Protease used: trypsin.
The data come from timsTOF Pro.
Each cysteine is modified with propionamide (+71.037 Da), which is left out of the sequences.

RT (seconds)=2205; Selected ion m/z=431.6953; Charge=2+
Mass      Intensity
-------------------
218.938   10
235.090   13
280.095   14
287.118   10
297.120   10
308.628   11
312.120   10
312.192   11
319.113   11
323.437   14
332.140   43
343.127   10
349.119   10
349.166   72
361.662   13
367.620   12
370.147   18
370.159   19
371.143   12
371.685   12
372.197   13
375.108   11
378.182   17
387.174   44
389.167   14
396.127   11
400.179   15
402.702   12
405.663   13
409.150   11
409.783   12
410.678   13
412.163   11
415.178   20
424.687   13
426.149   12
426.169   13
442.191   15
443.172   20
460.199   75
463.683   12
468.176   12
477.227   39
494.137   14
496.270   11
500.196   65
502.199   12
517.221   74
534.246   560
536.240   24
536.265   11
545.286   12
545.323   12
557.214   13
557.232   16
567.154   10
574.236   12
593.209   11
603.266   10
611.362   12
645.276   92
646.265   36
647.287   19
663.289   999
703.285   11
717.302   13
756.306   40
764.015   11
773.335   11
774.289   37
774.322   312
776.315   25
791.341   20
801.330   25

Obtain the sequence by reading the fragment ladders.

Taking the precursor at m/z 431.6953 with its charge of 2+, we get a neutral mass of 861.376 Da.

y ions: C-terminus first, starting mass water plus a proton (19.018):
y2 349.166: +330.148 = a gap, perhaps C(+71.04) + R
y3 477.227: +128.061 = Q
y4 534.246: +57.019 = G
y5 663.289: +129.043 = E
y6 791.341: +128.052 = Q
MH+ minus the last y ion: 71.04 = A

Partial sequence: AQEGQ[330.148 Da].

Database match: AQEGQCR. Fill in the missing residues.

- C(+71.04)R: calculated 330.147, observed 330.148
The whole peptide comes to 861.376 Da, against 861.376 measured.

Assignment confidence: 0.99
Assignments:
| m/z | ion |
|---|---|
| 312.12 | b3-NH3 |
| 332.14 | y2-NH3 |
| 349.17 | y2 |
| 387.17 | y6-H2O++ |
| 460.20 | y3-NH3 |
| 477.23 | y3 |
| 517.22 | y4-NH3 |
| 534.25 | y4 |
| 645.28 | y5-H2O |
| 646.27 | y5-NH3 |
| 663.29 | y5 |
| 773.34 | y6-H2O |
| 774.32 | y6-NH3 |
| 791.34 | y6 |